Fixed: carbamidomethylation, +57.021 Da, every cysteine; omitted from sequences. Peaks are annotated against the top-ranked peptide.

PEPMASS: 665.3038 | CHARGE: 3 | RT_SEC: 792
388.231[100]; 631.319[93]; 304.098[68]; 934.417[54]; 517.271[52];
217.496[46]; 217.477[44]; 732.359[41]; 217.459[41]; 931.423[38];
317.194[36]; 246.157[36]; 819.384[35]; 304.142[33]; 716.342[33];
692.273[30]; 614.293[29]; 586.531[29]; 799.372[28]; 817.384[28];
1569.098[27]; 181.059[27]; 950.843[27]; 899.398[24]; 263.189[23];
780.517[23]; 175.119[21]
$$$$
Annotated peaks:
175.119,y1 +R
246.157,y2 +A
317.194,y3 +A
388.231,y4 +A
517.271,y5 +E
631.319,y6 +N
732.359,y7 +T
819.384,y8 +S
934.417,y9 +D
716.342,b6
817.384,b7 +T
931.423,b8 +N
614.293,y6-NH3
799.372,b7-H2O
Sequence: KIEESETNEDSTNEAAAR
ID confidence: high
Modified residues: none
Chemical formula: C78H128N24O37
Intensity explained: 59%
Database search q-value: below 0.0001
Source protein: Oxidation resistance protein 1 (OXR1, A5PKL1)
Location: 631-648
Species: Bos taurus
Neutral mass: 1992.890 Da
Residues the ladder does not order: K1-E6

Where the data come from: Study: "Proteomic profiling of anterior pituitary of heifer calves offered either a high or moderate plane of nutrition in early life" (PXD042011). The material is from Bos taurus. Recorded for this sample: material: anterior pituitary; treatment: high plane of nutrition; time: 21 weeks of age. The digest was prepared with trypsin. Instrument and fragmentation method: Q Exactive HF, HCD.